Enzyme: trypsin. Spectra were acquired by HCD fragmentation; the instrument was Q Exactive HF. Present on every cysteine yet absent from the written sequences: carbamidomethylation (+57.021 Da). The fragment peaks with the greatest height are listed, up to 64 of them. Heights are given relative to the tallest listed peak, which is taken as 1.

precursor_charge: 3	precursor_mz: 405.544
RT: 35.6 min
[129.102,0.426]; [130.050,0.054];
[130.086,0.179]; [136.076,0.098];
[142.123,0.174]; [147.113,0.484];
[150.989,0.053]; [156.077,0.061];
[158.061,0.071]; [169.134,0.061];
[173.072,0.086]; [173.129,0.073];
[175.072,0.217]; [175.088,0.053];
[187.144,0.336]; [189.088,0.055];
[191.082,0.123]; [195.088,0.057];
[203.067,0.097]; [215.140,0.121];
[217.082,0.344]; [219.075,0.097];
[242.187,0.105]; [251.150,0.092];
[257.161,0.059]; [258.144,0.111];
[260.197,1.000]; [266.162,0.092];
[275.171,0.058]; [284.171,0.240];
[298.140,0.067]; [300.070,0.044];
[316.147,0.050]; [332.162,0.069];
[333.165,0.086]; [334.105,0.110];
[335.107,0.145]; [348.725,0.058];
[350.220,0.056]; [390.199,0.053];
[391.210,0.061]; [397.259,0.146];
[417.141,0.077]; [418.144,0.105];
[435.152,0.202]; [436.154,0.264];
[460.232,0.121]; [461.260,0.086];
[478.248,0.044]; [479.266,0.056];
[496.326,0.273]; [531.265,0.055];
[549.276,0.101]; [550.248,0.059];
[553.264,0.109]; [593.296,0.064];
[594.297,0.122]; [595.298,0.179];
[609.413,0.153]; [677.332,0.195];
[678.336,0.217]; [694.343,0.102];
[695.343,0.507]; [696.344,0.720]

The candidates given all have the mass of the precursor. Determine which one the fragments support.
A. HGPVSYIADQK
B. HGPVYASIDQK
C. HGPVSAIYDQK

HGPVSAIYDQK, choice C. Matched fragment ions of the b and y series: 6 for A, 5 for B and 8 for C.

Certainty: confident
Labelled peaks: {"129.102": "y1-H2O", "130.086": "y1-NH3", "136.076": "imm. Y", "147.113": "y1", "195.088": "b2", "257.161": "y2-H2O", "258.144": "y2-NH3", "275.171": "y2", "390.199": "y3", "391.210": "b4", "460.232": "b5-H2O", "478.248": "b5", "531.265": "b6-H2O", "549.276": "b6", "553.264": "y4"}